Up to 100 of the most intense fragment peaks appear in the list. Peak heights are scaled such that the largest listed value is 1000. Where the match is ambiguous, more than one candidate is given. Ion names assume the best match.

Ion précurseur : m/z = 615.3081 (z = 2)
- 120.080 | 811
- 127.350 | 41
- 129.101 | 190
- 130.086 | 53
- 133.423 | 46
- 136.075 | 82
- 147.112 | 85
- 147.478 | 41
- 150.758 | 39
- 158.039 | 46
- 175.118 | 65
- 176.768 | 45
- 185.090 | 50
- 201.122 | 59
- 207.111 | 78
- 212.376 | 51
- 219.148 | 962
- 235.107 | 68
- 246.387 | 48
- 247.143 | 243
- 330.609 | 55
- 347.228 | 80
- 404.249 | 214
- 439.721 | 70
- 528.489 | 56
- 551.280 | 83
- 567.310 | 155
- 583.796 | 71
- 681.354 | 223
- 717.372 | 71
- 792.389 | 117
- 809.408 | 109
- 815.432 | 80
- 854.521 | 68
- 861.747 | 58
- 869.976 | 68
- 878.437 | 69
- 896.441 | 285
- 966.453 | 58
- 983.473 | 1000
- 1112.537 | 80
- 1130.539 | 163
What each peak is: 120.080 [imm F], 129.101 [y1-H2O], 130.086 [y1-NH3], 136.075 [imm Y], 147.112 [y1], 201.122 [int(SL)], 207.111 [int(FS-CO)], 219.148 [a2], 235.107 [int(FS)], 247.143 [b2], 347.228 [y3], 404.249 [y4], 439.721 [y8-H2O++], 567.310 [y5], 681.354 [y6], 792.389 [y7-NH3], 809.408 [y7], 878.437 [y8-H2O], 896.441 [y8], 966.453 [y9-NH3], 983.473 [y9], 1112.537 [y10-H2O], 1130.539 [y10]
Proposed peptides:
1. VFSSQNYGSLK	0.99
Theoretical neutral mass: 1228.6088 Da
Precursor error: -5.8 ppm
Intensity explained: 83%
Bonds covered: 9 of 10
Species: Flavobacterium johnsoniae
Measured neutral mass: 1228.602 Da

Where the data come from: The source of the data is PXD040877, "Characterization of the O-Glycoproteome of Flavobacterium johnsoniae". The sample is from Flavobacterium johnsoniae UW101. Sample conditions: strain: UW101; material: soluble fraction; extract: SDS-PAGE gel bands, trypsin digest. Protease for the digest: trypsin. Instrument of acquisition: Orbitrap Fusion Lumos.